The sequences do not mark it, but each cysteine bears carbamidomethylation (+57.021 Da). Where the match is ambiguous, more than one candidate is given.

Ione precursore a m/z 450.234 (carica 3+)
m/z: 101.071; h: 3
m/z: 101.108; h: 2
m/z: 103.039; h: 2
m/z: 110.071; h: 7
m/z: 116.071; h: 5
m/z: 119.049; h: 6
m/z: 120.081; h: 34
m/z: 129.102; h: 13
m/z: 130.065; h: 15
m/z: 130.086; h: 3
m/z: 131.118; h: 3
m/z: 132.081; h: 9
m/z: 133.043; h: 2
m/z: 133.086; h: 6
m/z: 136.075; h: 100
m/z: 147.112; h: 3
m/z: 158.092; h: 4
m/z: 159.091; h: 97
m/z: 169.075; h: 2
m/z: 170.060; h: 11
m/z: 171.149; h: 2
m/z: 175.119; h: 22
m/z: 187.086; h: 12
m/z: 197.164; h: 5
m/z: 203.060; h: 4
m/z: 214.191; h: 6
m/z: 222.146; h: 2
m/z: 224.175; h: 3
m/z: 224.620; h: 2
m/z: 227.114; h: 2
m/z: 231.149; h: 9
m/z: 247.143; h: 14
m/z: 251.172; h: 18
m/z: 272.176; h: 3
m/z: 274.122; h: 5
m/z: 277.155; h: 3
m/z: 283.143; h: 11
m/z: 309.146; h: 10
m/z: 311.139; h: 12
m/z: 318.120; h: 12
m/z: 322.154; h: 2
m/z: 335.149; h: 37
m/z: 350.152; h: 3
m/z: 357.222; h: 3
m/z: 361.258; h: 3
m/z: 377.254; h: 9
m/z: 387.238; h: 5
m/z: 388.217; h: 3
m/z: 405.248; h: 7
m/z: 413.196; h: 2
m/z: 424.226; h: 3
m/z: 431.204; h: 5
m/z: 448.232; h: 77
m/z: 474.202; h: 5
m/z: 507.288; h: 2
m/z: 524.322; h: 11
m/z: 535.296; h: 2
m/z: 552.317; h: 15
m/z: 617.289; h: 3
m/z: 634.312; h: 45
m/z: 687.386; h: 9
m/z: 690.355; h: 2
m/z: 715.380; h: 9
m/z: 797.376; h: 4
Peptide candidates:
- KIYFYWLCR - leaning
- KIYFYWICR - doubtful
Mass alone cannot separate the I and L versions.
Fragment ions for the first candidate: 175.119: y1, 335.149: y2, 448.232: y3, 224.620: y3 2+, 634.312: y4, 797.376: y5, 405.248: b3, 552.317: b4, 715.380: b5, 158.092: y1-NH3, 318.120: y2-NH3, 431.204: y3-NH3, 617.289: y4-NH3, 309.146: y4-NH3 2+, 224.175: b2-H2O, 387.238: b3-H2O, 535.296: b4-NH3, 101.108: a1, 214.191: a2, 377.254: a3, 524.322: a4, 687.386: a5, 274.122: internal LC, 277.155: internal IY, 283.143: internal YF-CO, 311.139: internal YF, 424.226: internal IYF, 474.202: internal YFY, 120.081: immonium F, 133.043: immonium C(cam), 136.075: immonium Y, 159.091: immonium W

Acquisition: The sample was sourced from Homo sapiens. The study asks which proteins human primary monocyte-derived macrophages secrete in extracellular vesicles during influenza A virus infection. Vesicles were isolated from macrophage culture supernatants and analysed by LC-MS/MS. Experimental condition: material: extracellular vesicles from monocyte-derived macrophages. The proteins had been digested by trypsin. For these spectra the fragmentation method was HCD.